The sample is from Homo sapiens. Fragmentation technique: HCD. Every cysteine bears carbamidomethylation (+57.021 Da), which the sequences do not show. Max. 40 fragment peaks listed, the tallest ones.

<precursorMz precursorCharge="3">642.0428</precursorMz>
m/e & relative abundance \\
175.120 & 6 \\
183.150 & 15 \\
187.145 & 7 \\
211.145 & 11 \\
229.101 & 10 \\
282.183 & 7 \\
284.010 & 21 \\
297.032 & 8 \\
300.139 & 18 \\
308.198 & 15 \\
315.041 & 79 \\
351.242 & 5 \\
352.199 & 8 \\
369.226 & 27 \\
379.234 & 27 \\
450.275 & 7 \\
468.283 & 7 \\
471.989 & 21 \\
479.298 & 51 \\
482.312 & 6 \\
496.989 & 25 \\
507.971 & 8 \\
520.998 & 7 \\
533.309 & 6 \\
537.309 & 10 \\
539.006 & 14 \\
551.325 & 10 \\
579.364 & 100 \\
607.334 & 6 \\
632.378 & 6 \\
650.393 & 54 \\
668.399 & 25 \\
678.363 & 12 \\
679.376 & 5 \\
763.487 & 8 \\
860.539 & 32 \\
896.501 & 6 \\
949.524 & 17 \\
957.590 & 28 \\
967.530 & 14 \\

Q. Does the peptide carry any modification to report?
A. No, there is none to report.

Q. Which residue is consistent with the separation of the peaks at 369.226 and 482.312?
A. With a residue mass of 113.084, leucine or isoleucine (L/I) matches the gap of 113.086.

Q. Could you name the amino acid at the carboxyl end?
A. Arginine, i.e. R.

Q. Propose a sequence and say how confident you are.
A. PSLGLTVPMAPPLAPLPPR
Estimated confidence: near certain, 99%

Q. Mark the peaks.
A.
175.120 → y1
369.226 → y3
482.312 → y4
579.364 → y5
763.487 → y7
860.539 → y8
957.590 → y9
479.298 → y9++
468.283 → b5
668.399 → b7
896.501 → b9
967.530 → b10
352.199 → y3-NH3
450.275 → b5-H2O
551.325 → b6-H2O
949.524 → b10-H2O
183.150 → int. PL-CO
211.145 → int. PL
229.101 → int. PM
282.183 → int. PLA
300.139 → int. PMA
308.198 → int. PPL
379.234 → int. APPL
607.334 → int. PMAPPL

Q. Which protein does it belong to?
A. Zinc finger protein 747 (ZNF747, Q9BV97), residues 4 to 22.